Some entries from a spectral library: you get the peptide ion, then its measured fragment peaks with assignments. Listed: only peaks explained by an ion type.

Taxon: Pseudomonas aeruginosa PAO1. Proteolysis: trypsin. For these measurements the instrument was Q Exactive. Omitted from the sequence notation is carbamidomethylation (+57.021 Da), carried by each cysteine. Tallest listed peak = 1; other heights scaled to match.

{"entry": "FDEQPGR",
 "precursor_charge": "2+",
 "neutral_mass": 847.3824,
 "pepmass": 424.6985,
 "data": [[70.066, 0.25, "immonium P"], [84.045, 0.05, "immonium E-H2O"], [101.071, 0.04, "immonium Q"], [102.055, 0.08, "immonium E"], [120.081, 1.00, "immonium F"], [175.119, 0.49, "y1"], [235.108, 0.18, "a2"], [263.102, 0.18, "b2"], [312.167, 0.06, "y3-NH3"], [329.193, 0.44, "y3"], [457.253, 0.07, "y4"], [586.295, 0.18, "y5"], [701.321, 0.07, "y6"]]}
Certainty: high